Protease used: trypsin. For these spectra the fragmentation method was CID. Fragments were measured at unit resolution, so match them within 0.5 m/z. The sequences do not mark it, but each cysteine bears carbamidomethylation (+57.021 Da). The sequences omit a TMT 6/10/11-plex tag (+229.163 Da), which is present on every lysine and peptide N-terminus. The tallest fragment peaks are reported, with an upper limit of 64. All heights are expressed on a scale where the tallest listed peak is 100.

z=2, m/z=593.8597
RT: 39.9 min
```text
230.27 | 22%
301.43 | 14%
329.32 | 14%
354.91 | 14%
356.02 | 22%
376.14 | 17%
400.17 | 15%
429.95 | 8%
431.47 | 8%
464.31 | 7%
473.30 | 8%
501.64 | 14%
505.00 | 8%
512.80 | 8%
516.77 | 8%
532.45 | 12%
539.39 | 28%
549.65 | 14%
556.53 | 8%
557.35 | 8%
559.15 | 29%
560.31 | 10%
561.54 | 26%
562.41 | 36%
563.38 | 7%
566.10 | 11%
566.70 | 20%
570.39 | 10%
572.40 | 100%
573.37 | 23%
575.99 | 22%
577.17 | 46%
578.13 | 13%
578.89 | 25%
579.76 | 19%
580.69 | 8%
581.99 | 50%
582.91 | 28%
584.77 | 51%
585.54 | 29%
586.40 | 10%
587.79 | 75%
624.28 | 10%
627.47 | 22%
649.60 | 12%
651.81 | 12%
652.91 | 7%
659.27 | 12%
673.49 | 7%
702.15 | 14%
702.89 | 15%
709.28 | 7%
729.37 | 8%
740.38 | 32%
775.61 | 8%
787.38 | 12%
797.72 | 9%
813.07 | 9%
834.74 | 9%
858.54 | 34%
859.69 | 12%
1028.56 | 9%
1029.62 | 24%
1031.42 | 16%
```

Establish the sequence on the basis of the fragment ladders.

The neutral mass of the precursor (m/z 593.8597, 2+) is 1185.705 Da.

y ladder as read from the C-terminus, with water plus a proton (19.018) as the base:
y(n) 673.49: +654.47 = unidentified residues
y(n) 787.38: +113.89 = perhaps N, or G + G
y(n) 858.54: +71.16 = A
From the last y ion to the intact peptide (MH+): 328.17 = V with the terminal +229.16

b fragments, read from the N-terminus, starting with one proton (1.007):
b1 329.32: +328.31 = V with the terminal +229.16
b2 400.17: +70.85 = A
b(n) 627.47: +227.30 = a gap that may be A + R, or L/I + N, or Q + V (this step gives no order)
b(n) 740.38: +112.91 = L/I
b(n) 797.72: +57.34 = G
Spacing between the final b ion and MH+ minus water: 370.98 = unidentified residues

From b 627.47, y 673.49 and the neutral mass: 113.24 = L/I

These steps get as far as VA{113.89}LLG{370.98}, leaving the gaps open. L is written for L/I.

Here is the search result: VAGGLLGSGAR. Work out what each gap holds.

The gap of 113.89 is GG, calculated 114.043.
The gap of 370.98 is SGAR, calculated 371.192.
Whole peptide: calculated 1185.703 Da, measured 1185.705.

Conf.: confident
Labelled peaks:
m/z 673.49: y_7
m/z 787.38: y_9
m/z 858.54: y_10
m/z 429.95: y_10++
m/z 329.32: b_1
m/z 400.17: b_2
m/z 627.47: b_5
m/z 740.38: b_6
m/z 797.72: b_7
m/z 301.43: a_1
m/z 584.77: precursor-H2O++
m/z 859.69: y_10 isotope